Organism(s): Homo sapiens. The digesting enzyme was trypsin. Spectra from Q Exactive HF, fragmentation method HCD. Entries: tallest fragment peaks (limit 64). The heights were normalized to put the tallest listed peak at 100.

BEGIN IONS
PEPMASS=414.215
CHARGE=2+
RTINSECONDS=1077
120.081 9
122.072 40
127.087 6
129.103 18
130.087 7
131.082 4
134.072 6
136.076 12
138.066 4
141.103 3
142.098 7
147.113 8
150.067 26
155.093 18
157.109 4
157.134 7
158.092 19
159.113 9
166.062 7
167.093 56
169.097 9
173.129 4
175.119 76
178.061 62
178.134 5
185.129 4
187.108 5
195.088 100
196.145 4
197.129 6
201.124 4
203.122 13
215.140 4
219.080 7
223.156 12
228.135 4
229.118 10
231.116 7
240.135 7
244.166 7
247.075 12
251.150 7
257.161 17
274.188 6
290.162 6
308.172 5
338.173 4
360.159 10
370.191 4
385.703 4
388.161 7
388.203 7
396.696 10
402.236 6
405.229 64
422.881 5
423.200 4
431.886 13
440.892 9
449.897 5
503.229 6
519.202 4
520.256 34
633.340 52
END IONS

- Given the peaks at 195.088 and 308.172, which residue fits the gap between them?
  Between the peaks lies a gap of 113.084, matching leucine or isoleucine (L/I), for which the residue mass is 113.084.

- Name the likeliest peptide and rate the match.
  - GHLDMVR (high)

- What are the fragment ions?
  y1-H2O 157.109
y1-NH3 158.092
a2 167.093
y1 175.119
b2 195.088
int. LD-CO 201.124
int. MV-CO 203.122
int. DM-CO 219.080
int. HL-CO 223.156
int. LD 229.118
int. MV 231.116
int. DM 247.075
int. HL 251.150
y2-NH3 257.161
y2 274.188
b3-H2O 290.162
b3 308.172
int. LDM 360.159
y6++ 385.703
y3-NH3 388.203
y3 405.229
b4 423.200
y4-NH3 503.229
y4 520.256
y5 633.340

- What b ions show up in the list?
  b2, b3 and b4.

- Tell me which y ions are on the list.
  y1, y2, y3, y4, y5 and y6.

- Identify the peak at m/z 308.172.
  m/z 308.172 is labelled b3, which refers to the first 3 residues (GHL), charge 1+.

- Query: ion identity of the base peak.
  m/z 195.088 is due to b2, that is, the first 2 residues (GH), charge 1+.